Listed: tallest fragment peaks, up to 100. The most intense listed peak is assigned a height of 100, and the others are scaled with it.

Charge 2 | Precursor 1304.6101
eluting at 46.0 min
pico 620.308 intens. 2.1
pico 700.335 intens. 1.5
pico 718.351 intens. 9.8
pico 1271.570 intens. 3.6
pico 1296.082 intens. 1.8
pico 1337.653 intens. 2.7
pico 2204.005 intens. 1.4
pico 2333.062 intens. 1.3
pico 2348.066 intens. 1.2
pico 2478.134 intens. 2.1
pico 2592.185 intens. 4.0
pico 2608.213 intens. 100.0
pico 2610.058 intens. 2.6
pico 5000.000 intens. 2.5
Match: LYQGQQPPPGGDVPPTGDEGNKDEL
Confidence in the match: 60%
Measured neutral mass: 2607.206 Da
Peak labels: 2608.213: p, 718.351: b(6), 1271.570: y(12), 1337.653: b(13), 1296.082: p-NH3^2, 700.335: b(6)-H2O, 2204.005: y(22), 2348.066: b(23)

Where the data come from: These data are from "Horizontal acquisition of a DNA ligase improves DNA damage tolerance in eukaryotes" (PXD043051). Organism(s): Adineta vaga. Recorded for this sample: material: whole animal soluble protein extract. Enzyme: trypsin. The instrument was timsTOF Pro.